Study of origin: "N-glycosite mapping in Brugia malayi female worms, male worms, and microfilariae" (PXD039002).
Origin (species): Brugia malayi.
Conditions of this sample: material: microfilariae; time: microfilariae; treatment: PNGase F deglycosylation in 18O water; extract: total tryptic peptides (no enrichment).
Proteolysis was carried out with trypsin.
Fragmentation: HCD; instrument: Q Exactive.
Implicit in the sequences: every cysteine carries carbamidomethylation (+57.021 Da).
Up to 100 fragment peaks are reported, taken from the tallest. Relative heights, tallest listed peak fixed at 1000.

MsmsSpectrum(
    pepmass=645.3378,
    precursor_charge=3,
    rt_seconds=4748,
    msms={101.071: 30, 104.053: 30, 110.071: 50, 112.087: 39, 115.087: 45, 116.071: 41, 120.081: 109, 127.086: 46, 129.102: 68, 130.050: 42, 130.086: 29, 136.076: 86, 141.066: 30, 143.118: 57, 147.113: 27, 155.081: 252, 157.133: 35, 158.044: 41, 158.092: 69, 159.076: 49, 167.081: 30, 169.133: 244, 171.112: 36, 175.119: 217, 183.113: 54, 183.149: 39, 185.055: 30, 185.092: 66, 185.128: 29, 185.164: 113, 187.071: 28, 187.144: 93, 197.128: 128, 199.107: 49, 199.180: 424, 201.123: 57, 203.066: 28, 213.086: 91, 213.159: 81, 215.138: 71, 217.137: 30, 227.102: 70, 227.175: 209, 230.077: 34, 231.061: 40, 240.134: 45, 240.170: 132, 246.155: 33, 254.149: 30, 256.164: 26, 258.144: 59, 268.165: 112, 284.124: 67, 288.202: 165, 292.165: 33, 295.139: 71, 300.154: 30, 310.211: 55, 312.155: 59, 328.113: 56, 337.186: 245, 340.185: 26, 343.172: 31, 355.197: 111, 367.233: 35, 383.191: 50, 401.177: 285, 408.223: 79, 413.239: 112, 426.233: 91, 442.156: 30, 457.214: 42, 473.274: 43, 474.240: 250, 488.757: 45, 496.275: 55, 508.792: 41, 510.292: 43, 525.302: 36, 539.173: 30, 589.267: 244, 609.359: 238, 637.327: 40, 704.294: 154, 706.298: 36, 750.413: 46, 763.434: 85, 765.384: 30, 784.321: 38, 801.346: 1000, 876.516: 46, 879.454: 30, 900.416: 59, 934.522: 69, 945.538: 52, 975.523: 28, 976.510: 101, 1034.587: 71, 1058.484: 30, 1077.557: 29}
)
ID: LIADPVPGISAVPDDNNAR
ID confidence: 99%
Calculated monoisotopic mass: 1932.9905 Da | Matched intensity: 70% | Bond coverage: 13 of 18 | Protein: BMA-UBC-13 (bma-ubc-13.2, A0A0K0JYC0) | Protein positions: 16-34 | Organism: Brugia malayi | Order taken from the database: A3-D4, P7-G8, S10-A11
Ion assignments:
m/z 175.119: y1
m/z 246.155: y2
m/z 474.240: y4
m/z 589.267: y5
m/z 295.139: y5 2+
m/z 704.294: y6
m/z 801.346: y7
m/z 401.177: y7 2+
m/z 900.416: y8
m/z 1058.484: y10
m/z 227.175: b2
m/z 413.239: b4
m/z 510.292: b5
m/z 609.359: b6
m/z 763.434: b8
m/z 876.516: b9
m/z 1034.587: b11
m/z 158.092: y1-NH3
m/z 343.172: y3-NH3
m/z 457.214: y4-NH3
m/z 784.321: y7-NH3
m/z 945.538: b10-H2O
m/z 199.180: a2
m/z 127.086: internal PG-CO
m/z 141.066: internal SA-H2O
m/z 143.118: internal GI-CO
m/z 155.081: internal PG
m/z 157.133: internal IA-CO
m/z 159.076: internal SA
m/z 169.133: internal PV-CO
m/z 171.112: internal GI
m/z 183.113: internal IS-H2O
m/z 185.092: internal DP-CO
m/z 185.128: internal IA
m/z 187.071: internal AD
m/z 197.128: internal PV
m/z 201.123: internal IS
m/z 203.066: internal DD-CO
m/z 213.086: internal DP
m/z 230.077: internal DN
m/z 231.061: internal DD
m/z 240.134: internal GIS-H2O
m/z 254.149: internal VPG
m/z 258.144: internal GIS
m/z 268.165: internal PGI
m/z 284.124: internal ADP
m/z 300.154: internal IAD
m/z 312.155: internal DPV
m/z 328.113: internal PDD
m/z 355.197: internal PGIS
m/z 367.233: internal VPGI
m/z 383.191: internal ADPV
m/z 426.233: internal PGISA
m/z 442.156: internal PDDN
m/z 525.302: internal PGISAV
m/z 112.087: immonium R-NH3